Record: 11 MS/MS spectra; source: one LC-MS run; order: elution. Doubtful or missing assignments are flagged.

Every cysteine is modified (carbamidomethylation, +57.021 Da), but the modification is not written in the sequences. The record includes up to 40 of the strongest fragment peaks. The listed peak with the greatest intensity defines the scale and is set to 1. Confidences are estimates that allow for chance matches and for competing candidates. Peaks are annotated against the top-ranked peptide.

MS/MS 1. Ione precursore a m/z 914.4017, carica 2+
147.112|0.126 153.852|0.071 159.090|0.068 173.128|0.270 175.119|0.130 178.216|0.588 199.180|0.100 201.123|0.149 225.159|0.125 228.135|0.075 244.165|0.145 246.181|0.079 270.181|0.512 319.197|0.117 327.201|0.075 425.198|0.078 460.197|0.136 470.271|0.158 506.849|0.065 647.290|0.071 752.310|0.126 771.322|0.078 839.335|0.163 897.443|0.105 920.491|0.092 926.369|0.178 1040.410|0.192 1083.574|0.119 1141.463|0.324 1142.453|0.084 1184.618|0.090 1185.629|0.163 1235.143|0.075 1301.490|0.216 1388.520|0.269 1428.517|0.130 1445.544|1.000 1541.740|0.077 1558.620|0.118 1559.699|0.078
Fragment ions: 175.12 (y1), 460.20 (y4), 752.31 (y6), 839.34 (y7), 926.37 (y8), 1040.41 (y9), 1141.46 (y10), 1301.49 (y11), 1388.52 (y12), 1445.54 (y13), 1558.62 (y14), 270.18 (b3), 1428.52 (y13-NH3)
Sequence: VGLIGSCTNSSYED(-18.01)MGR [85%]
PTMs: dehydration on D14
Formula: C74H118N22O28S2
Theoretical neutral mass: 1826.7927 Da
Stretches of unproven order: V1-L3, Y12-E13, D14-G16

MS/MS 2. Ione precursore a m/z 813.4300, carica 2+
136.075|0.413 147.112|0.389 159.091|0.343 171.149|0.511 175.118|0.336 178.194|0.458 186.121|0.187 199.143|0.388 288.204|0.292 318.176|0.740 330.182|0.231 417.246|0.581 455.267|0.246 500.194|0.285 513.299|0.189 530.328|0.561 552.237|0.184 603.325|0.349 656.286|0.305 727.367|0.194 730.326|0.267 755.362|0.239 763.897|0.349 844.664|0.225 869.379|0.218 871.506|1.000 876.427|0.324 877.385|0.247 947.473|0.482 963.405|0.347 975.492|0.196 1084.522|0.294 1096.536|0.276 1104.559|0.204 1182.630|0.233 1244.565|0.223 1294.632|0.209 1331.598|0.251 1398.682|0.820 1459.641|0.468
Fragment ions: 147.11 (y1), 318.18 (y3), 417.25 (y4), 530.33 (y5), 871.51 (y8), 1182.63 (y11), 1398.68 (y13), 763.90 (y14^2+), 656.29 (b6), 755.36 (b7), 1096.54 (b10), 513.30 (y5-NH3), 455.27 (int(PMIL))
Sequence: VKDTD(-18.01)DVPMILVGNK [40%]; or VKDTDD(-18.01)VPMILVGNK [35%]; or VKD(-18.01)TDDVPMILVGNK [10%]

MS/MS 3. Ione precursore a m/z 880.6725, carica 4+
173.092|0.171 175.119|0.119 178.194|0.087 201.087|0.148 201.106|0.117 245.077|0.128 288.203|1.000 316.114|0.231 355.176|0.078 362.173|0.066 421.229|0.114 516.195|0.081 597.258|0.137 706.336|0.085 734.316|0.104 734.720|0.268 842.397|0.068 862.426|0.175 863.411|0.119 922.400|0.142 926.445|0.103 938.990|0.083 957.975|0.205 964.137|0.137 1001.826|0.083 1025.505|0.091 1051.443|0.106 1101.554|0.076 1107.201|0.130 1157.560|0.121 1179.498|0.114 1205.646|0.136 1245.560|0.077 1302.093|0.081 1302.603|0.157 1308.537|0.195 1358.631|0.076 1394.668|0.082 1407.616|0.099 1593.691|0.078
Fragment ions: 175.12 (y1), 288.20 (y2), 938.99 (y15^2+), 734.72 (y18^3+), 926.45 (y23^3+), 964.14 (y24^3+), 1001.83 (y25^3+), 1025.51 (y26^3+), 201.09 (b2), 316.11 (b3), 516.20 (b5), 173.09 (a2), 245.08 (int(ED))
Sequence: AEDEALLSEEDDPIDRRPWTQQHLEAADIR selected as M+1 [90%]
PTMs: none
Formula: C149H232N44O55
Theoretical neutral mass: 3517.6710 Da
Stretches of unproven order: A1-E2, S8-D12, P13-D15, R16-D28

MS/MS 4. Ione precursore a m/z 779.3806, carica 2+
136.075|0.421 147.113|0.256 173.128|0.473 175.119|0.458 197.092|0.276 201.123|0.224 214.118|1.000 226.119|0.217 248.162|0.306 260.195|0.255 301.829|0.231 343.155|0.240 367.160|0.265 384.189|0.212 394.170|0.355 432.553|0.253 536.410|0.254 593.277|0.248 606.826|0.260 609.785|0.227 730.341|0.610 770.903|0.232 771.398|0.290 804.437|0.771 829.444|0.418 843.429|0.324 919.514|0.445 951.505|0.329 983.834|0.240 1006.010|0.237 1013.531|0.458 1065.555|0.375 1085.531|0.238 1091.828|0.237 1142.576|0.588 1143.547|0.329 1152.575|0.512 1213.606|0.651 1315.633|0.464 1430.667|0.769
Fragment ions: 147.11 (y1), 248.16 (y2), 593.28 (y5), 730.34 (y6), 843.43 (y7), 1013.53 (y9), 1142.58 (y10), 1213.61 (y11), 214.12 (b2), 197.09 (b2-NH3)
Sequence: VNMAEGIIHDTETK [99%]
PTMs: none
Formula: C65H108N18O24S
Theoretical neutral mass: 1556.7505 Da
Stretches of unproven order: V1-N2, G6-I7, D10-E12

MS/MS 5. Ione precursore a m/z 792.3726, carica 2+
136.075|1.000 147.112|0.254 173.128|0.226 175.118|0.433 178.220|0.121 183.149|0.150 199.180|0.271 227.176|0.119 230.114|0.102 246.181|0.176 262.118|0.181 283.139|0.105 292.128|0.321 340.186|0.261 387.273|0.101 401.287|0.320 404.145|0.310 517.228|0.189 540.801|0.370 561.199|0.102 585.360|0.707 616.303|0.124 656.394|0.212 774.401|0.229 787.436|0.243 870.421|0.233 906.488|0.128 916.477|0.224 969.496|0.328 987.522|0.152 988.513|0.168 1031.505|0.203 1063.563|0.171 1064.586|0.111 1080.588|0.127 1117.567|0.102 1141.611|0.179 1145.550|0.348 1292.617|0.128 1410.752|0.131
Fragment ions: 147.11 (y1), 246.18 (y2), 585.36 (y5), 656.39 (y6), 787.44 (y7), 916.48 (y8), 1031.51 (y9), 1145.55 (y10), 1292.62 (y11), 292.13 (b3), 262.12 (int(FN)), 340.19 (int(PIE)), 136.08 (Y immonium)
Sequence: AGYFNDEMAPIEVK [99%]
PTMs: none
Formula: C71H106N16O23S
Theoretical neutral mass: 1582.7337 Da
Stretches of unproven order: A1-Y3, P10-E12

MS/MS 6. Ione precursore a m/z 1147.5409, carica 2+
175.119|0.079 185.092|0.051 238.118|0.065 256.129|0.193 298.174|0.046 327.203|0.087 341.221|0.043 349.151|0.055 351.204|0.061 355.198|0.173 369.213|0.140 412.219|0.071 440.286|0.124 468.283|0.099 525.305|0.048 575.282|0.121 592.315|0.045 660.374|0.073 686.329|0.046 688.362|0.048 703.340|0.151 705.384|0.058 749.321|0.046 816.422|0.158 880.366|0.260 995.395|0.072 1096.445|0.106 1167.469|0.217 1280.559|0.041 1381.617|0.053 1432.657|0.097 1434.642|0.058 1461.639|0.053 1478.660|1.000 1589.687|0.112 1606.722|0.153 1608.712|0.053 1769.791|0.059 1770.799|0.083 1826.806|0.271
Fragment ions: 175.12 (y1), 749.32 (y6), 880.37 (y7), 995.40 (y8), 1096.45 (y9), 1167.47 (y10), 1280.56 (y11), 1381.62 (y12), 1478.66 (y13), 1606.72 (y14), 1769.79 (y15), 1826.81 (y16), 298.17 (b3), 369.21 (b4), 468.28 (b5), 525.31 (b6), 688.36 (b7), 816.42 (b8), 1461.64 (y13-NH3), 1589.69 (y14-NH3), 351.20 (b4-H2O), 341.22 (a4), 440.29 (a5), 660.37 (a7), 185.09 (int(PS)), 238.12 (int(PSA-H2O)), 256.13 (int(PSA)), 349.15 (int(GYQ)), 355.20 (int(PSAV)), 412.22 (int(PSAVG)), 575.28 (int(PSAVGY)), 1770.80 (y15 iso1)
Sequence: IPSAVGYQPTLATDMGT(+27.99)MQER [80%]

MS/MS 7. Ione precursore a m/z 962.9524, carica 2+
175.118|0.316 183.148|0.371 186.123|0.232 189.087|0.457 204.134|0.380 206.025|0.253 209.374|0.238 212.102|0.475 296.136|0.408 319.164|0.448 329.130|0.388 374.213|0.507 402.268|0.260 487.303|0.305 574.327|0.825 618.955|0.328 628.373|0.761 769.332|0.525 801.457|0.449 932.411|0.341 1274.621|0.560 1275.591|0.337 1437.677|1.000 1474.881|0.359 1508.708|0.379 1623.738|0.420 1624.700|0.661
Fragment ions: 175.12 (y1), 374.21 (y3), 487.30 (y4), 574.33 (y5), 801.46 (y7), 1274.62 (y11), 1437.68 (y12), 1508.71 (y13), 1623.74 (y14), 189.09 (b2)
Sequence: TSIDAYDNFD(-18.01)NISLAQR [45%]; or TSIDAYD(-18.01)NFDNISLAQR [45%]

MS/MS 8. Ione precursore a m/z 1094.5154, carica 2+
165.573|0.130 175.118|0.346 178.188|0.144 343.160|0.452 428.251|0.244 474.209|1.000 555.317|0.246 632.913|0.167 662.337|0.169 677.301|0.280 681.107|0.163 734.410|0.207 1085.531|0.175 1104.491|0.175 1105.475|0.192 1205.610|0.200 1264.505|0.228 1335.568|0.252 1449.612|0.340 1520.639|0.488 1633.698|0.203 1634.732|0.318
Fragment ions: 175.12 (y1), 677.30 (y5), 1104.49 (y9), 1264.51 (y10), 1335.57 (y11), 1449.61 (y12), 1520.64 (y13), 1633.70 (y14), 343.16 (b4), 555.32 (b6), 474.21 (y3-H2O), 1085.53 (precursor-H2O^2+)
Sequence: DLGGIVLANACGPCIGQW(+15.99)DR [35%]

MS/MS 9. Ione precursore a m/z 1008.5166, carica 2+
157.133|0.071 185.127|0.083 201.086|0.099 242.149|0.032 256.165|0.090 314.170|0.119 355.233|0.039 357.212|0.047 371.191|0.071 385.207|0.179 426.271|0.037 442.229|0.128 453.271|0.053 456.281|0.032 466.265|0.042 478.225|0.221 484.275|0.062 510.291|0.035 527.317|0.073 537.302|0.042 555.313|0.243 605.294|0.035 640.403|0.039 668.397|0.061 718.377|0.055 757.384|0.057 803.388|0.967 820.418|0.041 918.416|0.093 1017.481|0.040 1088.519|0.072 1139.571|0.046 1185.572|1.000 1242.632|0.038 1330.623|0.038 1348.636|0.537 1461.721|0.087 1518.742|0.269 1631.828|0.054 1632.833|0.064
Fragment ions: 478.23 (y4), 803.39 (y7), 918.42 (y8), 1017.48 (y9), 1088.52 (y10), 1185.57 (y11), 1348.64 (y12), 1461.72 (y13), 1518.74 (y14), 1631.83 (y15), 185.13 (b2), 256.17 (b3), 385.21 (b4), 555.31 (b6), 668.40 (b7), 1330.62 (y12-H2O), 537.30 (b6-H2O), 157.13 (a2), 357.21 (a4), 527.32 (a6), 640.40 (a7), 201.09 (int(AE)), 314.17 (int(IAE)), 371.19 (int(AELG)), 1632.83 (y15 iso1)
Sequence: AIAELGIYPAVDPLDSTS(+27.99)R [35%]; or AIAELGIYPAVDPLDS(+27.99)TSR [35%]; or AIAELGIYPAVDPLDST(+27.99)SR [15%]

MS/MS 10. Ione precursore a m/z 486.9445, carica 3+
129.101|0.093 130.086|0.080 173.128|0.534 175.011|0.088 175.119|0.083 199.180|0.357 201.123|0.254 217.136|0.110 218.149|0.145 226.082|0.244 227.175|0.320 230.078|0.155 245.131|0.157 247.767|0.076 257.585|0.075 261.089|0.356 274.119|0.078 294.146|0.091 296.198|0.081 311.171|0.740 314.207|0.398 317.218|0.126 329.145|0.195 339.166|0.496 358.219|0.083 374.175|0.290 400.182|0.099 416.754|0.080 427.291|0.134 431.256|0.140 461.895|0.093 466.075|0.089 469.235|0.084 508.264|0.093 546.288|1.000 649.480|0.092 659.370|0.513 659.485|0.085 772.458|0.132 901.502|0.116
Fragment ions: 218.15 (y2), 317.22 (y3), 431.26 (y4), 546.29 (y5), 659.37 (y6), 772.46 (y7), 901.50 (y8), 201.12 (b2), 314.21 (b3), 427.29 (b4), 129.10 (y1-H2O), 130.09 (y1-NH3), 508.26 (y9-NH3^2+), 296.20 (b3-H2O), 173.13 (a2), 199.18 (int(LI-CO)), 217.14 (int(IM-CO)), 227.18 (int(LI)), 230.08 (int(N(+0.98)N)), 245.13 (int(IM)), 261.09 (int(ME)), 329.15 (int(N(+0.98)NV)), 374.18 (int(IME)), 400.18 (int(N(+0.98)NVA))
Sequence: TVLIMELIN(+0.98)NVAK [90%]; or TVLIMELINN(+0.98)VAK [10%]
PTMs: deamidation on N9
Formula: C65H115N15O20S
Theoretical neutral mass: 1457.8164 Da
Stretches of unproven order: T1-V2, A12-K13

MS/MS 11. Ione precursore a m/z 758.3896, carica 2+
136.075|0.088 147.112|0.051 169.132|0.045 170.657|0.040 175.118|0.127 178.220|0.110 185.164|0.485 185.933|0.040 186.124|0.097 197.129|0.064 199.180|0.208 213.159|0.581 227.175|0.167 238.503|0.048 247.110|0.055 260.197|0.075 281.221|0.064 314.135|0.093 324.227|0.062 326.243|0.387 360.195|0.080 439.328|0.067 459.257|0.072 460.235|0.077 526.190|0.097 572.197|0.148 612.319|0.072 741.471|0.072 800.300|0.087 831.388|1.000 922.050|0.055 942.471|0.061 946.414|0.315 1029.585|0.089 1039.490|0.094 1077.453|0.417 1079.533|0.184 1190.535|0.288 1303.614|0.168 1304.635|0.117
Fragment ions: 147.11 (y1), 260.20 (y2), 831.39 (y7), 946.41 (y8), 1077.45 (y9), 1190.54 (y10), 1303.61 (y11), 213.16 (b2), 326.24 (b3), 439.33 (b4), 185.16 (a2), 199.18 (int(II-CO)), 227.18 (int(II)), 572.20 (int(PFD(-18.01)DD))
Sequence: VIILMDPFD(-18.01)DDLK [30%]; or VIILMDPFDD(-18.01)DLK [30%]; or VIILMDPFDDD(-18.01)LK [30%]

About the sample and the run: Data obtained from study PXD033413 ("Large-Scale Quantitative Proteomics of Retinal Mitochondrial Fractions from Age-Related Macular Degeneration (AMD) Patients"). Source species: Homo sapiens. Conditions of this sample: material: retinal pigment epithelium, organelle-enriched fraction; clinical group: no AMD (Minnesota Grading System stage 1). The enzyme used for digestion was trypsin. The instrument used was Orbitrap Fusion Lumos.